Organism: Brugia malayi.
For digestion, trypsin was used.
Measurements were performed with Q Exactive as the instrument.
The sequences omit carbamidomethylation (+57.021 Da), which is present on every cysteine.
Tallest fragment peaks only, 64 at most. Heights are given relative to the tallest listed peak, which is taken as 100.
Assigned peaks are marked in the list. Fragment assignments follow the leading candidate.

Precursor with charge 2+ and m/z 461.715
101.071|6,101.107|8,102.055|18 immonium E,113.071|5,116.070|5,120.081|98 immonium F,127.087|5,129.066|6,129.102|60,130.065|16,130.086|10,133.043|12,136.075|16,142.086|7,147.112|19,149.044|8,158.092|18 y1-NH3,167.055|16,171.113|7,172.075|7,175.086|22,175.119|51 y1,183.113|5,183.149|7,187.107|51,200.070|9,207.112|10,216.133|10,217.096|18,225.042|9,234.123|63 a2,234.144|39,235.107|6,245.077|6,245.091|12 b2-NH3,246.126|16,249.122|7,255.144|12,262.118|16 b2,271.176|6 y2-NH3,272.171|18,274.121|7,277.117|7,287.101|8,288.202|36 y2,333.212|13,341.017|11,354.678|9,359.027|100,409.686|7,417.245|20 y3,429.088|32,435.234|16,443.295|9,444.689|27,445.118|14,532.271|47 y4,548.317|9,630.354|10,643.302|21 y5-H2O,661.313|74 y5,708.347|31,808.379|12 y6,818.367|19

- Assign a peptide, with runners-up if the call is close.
  1. NFEDEIR - 99%

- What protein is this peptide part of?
  Immunoglobulin I-set domain containing protein (Bm2092, A0A4E9FFJ6), residues 5554 to 5560 (shared; other genes: 1).

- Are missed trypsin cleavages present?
  It has none.

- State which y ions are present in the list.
  y1, y2, y3, y4, y5 and y6.

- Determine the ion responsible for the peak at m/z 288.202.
  The peak at m/z 288.202 is assigned to y2, which represents the last 2 residues (IR), charge 1+.